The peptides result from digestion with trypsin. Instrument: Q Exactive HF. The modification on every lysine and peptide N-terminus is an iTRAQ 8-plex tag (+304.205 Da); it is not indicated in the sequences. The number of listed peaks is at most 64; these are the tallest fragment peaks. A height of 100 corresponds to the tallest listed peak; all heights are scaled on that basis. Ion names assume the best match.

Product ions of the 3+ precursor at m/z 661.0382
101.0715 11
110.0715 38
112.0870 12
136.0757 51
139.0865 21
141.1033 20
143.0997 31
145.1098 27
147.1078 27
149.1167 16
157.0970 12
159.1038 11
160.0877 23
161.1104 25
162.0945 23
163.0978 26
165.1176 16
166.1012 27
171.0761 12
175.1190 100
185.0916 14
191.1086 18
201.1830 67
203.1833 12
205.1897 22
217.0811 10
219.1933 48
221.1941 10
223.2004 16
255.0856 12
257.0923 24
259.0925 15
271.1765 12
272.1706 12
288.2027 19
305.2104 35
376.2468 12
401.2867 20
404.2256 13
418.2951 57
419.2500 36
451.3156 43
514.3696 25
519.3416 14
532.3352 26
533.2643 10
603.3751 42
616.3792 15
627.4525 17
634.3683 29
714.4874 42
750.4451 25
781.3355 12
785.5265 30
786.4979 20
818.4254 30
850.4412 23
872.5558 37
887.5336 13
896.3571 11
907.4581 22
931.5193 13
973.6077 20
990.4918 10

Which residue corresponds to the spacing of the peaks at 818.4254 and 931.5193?
Gap of 113.0939 observed, consistent with residue mass 113.0841 for leucine or isoleucine (L/I).

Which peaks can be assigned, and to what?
{"175.1190": "y1", "136.0757": "Y immonium", "419.2500": "b1", "305.2104": "cleaved tag", "818.4254": "b6", "786.4979": "y8", "401.2867": "y3", "288.2027": "y2", "616.3792": "y6", "887.5336": "y9", "931.5193": "b7", "112.0870": "R-NH3 immonium", "271.1765": "y2-NH3"}

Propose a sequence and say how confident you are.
{"NEGVGGIYTGLSAGLLR": "99%"}

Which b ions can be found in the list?
b1, b6 and b7.

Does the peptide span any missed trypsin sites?
No site was missed.

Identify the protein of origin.
Solute carrier family 25 member 11 (A0A3Q1EJX2), residues 64 to 80.